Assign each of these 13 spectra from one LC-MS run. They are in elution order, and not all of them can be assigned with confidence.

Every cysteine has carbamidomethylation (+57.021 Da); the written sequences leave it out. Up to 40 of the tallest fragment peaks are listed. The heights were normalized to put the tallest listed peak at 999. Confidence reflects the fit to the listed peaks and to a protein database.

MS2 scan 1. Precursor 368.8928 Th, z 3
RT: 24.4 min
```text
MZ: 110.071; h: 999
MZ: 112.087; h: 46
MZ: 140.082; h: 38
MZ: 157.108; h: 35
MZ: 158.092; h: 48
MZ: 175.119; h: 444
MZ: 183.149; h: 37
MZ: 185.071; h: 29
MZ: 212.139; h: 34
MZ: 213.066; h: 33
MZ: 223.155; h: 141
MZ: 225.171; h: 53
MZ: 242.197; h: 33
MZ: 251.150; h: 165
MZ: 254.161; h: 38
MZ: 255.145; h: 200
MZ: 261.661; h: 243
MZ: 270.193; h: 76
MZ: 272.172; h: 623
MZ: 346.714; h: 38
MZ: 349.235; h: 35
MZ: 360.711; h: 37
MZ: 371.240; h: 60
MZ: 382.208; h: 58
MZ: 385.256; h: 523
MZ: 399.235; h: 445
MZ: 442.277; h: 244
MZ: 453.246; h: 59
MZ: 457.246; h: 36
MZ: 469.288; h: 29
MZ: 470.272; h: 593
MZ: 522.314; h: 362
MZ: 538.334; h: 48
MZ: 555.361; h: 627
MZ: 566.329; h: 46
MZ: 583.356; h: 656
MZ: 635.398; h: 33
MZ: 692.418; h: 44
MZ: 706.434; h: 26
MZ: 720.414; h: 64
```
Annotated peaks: no assignments
Rank 1: no confident match
Neutral mass: 1103.657 Da

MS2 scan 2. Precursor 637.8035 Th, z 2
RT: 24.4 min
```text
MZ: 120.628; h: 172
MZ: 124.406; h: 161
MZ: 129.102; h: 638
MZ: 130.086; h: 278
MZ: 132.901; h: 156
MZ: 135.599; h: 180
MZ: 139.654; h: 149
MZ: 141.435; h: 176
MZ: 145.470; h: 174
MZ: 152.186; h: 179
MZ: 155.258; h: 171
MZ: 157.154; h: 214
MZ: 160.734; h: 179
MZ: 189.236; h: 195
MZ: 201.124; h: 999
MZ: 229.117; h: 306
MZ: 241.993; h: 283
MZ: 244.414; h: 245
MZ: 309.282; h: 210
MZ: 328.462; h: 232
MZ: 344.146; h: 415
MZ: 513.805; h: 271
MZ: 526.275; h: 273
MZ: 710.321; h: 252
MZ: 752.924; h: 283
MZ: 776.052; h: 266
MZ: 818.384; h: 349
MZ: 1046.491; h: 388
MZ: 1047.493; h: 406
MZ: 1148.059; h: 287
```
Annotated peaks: no assignments
Rank 1: not identified
Neutral mass: 1273.592 Da

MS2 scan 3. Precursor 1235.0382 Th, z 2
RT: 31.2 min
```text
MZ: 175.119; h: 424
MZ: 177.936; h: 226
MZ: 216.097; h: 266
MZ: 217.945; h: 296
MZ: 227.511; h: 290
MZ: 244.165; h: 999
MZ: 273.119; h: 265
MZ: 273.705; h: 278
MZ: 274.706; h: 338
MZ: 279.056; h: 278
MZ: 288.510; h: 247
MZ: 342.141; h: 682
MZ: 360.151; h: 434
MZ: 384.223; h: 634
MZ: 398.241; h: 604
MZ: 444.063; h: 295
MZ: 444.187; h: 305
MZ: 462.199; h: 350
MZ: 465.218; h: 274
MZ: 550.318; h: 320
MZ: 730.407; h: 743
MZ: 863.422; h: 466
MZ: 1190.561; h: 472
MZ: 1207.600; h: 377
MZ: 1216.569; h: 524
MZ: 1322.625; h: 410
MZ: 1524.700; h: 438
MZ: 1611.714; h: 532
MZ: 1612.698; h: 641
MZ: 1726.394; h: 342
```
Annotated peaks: no assignments
Rank 1: no peptide assigned
Neutral mass: 2468.062 Da

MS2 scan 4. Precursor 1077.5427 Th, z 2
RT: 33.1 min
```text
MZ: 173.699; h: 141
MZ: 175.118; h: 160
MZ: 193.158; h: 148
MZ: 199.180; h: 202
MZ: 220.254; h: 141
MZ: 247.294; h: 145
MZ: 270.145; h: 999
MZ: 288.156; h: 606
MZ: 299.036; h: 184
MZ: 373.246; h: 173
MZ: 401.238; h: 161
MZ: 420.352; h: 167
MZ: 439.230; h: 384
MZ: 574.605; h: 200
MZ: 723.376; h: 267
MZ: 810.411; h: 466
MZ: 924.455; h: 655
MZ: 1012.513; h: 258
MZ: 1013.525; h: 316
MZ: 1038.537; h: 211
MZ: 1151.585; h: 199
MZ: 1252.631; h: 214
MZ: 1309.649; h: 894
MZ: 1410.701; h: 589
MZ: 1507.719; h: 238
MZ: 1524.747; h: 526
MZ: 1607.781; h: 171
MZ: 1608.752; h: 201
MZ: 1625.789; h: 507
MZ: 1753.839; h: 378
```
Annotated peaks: no assignments
Rank 1: no reliable match
Neutral mass: 2153.071 Da

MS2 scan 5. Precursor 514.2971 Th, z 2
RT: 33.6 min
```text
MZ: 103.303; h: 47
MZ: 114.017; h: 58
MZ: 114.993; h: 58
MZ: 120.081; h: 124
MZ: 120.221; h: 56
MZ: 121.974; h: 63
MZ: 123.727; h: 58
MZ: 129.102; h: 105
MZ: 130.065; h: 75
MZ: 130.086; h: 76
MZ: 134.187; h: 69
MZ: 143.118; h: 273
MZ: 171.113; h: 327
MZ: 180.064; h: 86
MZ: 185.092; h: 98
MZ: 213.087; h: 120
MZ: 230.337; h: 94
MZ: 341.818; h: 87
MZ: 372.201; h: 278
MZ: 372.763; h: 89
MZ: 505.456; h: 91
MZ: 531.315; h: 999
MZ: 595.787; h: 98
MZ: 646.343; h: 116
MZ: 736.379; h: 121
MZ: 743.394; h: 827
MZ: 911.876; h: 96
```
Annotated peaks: no assignments
Rank 1: none found
Neutral mass: 1026.580 Da

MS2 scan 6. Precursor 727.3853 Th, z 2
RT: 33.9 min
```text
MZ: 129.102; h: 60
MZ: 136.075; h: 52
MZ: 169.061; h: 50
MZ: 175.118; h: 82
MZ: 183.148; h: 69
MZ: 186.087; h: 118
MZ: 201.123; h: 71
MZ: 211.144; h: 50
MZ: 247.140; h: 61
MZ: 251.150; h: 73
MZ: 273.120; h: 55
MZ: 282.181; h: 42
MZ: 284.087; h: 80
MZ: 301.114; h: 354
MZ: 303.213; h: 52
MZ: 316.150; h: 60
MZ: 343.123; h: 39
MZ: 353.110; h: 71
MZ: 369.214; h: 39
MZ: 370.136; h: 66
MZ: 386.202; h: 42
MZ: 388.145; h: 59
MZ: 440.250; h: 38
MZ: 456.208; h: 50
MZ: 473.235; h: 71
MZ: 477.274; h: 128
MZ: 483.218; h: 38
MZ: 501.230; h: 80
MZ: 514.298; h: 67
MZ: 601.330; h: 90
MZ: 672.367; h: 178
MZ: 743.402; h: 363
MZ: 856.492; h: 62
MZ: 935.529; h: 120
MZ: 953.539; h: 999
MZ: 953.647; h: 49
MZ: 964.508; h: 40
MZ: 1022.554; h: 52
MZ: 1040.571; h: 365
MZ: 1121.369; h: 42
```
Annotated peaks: no assignments
Rank 1: none found
Neutral mass: 1452.756 Da

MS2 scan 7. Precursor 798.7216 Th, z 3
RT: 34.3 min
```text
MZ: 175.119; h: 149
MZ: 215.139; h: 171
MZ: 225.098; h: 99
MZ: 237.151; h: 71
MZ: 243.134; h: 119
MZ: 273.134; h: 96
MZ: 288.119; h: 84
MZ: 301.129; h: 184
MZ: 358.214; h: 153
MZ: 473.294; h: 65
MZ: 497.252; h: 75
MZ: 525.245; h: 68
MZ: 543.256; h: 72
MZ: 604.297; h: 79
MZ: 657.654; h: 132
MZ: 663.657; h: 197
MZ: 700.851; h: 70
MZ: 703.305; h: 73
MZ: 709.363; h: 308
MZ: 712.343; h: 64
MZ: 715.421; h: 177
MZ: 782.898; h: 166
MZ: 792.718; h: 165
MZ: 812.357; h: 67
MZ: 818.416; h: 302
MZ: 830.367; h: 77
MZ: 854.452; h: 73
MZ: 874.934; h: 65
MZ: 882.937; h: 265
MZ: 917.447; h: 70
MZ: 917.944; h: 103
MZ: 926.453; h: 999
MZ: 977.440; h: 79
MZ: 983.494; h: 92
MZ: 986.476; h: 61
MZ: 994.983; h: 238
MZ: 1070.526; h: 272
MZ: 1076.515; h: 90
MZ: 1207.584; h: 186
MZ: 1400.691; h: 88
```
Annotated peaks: no assignments
Rank 1: unidentified
Neutral mass: 2393.143 Da

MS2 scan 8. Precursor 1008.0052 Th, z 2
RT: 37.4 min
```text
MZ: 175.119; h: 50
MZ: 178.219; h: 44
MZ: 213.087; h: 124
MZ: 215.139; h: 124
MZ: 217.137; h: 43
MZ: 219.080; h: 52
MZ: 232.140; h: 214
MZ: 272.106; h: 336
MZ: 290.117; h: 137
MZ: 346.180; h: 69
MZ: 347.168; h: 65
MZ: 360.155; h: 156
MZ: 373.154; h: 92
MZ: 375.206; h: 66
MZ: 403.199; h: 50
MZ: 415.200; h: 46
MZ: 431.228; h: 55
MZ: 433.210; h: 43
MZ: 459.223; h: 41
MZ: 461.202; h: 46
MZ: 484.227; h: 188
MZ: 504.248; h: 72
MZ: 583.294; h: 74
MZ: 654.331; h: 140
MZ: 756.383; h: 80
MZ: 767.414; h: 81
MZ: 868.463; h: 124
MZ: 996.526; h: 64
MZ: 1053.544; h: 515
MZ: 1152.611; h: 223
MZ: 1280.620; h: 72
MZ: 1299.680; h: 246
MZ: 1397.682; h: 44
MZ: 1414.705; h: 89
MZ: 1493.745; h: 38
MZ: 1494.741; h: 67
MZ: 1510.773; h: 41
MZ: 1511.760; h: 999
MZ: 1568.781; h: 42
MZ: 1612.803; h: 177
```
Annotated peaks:
1511.760 b11
756.383 b11++
1494.741 b11-NH3
175.119 y1
1493.745 b11-H2O
Rank 1: AYCIIKRWFCIAEER (50%); or ASMITPDFVGQTIAVHNGR as its M+1 isotope (25%)
Different peptides fit this precursor.
Neutral mass: 2013.996 Da

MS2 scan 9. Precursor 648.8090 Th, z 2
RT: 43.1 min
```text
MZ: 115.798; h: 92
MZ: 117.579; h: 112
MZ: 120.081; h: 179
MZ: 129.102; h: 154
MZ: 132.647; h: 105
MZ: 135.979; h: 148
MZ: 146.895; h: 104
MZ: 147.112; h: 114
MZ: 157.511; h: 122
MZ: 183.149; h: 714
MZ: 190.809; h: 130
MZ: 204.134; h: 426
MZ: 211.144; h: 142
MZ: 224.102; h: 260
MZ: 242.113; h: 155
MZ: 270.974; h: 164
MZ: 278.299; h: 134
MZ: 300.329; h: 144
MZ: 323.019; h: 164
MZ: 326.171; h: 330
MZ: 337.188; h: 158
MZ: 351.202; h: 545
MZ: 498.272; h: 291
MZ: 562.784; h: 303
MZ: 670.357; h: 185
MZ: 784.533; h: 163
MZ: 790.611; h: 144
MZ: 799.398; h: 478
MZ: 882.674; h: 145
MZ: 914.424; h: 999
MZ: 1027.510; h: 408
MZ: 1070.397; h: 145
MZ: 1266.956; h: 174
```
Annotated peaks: no assignments
Rank 1: no confident match
Neutral mass: 1295.603 Da

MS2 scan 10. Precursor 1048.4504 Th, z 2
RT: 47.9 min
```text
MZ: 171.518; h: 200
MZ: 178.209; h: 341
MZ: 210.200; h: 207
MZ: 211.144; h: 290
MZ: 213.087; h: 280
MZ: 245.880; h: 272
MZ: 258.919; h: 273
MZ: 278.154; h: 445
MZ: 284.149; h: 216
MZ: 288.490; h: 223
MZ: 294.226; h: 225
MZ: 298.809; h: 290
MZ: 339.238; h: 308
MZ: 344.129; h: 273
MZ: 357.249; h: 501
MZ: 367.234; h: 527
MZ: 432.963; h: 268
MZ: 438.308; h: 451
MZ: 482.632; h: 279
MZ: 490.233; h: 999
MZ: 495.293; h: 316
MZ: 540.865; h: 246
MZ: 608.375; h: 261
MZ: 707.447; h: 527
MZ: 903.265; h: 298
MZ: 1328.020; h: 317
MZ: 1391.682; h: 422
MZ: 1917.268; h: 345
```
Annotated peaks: no assignments
Rank 1: no reliable match
Neutral mass: 2094.886 Da

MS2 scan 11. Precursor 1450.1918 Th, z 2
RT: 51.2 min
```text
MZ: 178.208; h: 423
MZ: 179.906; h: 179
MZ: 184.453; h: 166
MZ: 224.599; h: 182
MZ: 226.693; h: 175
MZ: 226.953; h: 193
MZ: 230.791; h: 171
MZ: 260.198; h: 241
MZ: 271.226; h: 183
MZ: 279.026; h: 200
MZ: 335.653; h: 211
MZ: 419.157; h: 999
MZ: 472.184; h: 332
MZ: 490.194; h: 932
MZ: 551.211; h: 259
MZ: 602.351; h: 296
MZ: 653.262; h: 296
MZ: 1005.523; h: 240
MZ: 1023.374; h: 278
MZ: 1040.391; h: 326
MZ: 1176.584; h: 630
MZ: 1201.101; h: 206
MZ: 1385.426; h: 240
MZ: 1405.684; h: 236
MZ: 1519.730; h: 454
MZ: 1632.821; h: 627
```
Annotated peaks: no assignments
Rank 1: not identified
Neutral mass: 2898.369 Da

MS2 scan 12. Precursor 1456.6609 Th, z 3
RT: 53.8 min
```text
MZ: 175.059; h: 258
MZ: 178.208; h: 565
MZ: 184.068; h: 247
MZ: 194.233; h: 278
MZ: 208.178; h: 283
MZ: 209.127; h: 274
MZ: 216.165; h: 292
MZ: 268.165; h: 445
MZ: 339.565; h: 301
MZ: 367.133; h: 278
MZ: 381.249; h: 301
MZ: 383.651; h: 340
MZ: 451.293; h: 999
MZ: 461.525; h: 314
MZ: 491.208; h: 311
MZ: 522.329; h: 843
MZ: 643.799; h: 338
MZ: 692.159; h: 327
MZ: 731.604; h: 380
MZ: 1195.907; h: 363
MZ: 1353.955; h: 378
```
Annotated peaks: no assignments
Rank 1: not identified
Neutral mass: 4366.961 Da

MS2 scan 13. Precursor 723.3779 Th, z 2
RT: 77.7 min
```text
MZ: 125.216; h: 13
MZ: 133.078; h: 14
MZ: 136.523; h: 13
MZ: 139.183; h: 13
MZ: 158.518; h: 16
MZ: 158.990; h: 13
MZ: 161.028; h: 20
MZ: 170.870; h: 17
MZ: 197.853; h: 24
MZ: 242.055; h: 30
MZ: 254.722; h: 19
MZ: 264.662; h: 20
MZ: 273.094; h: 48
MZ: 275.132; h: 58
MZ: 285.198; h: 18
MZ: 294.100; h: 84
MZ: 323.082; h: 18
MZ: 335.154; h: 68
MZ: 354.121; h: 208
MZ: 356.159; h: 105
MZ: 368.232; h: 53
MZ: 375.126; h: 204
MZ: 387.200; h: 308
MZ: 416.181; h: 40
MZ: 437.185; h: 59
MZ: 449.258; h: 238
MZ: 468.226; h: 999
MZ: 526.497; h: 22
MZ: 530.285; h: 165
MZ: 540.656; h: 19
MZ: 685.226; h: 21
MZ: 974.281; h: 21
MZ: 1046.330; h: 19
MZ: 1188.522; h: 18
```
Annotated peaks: no assignments
Rank 1: unidentified
Neutral mass: 1444.741 Da

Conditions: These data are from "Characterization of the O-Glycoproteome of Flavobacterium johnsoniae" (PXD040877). Derived from Flavobacterium johnsoniae UW101. Experimental condition: strain: UW101; extract: SDS-PAGE gel bands, trypsin digest. Enzyme: trypsin. The instrument was Orbitrap Fusion Lumos.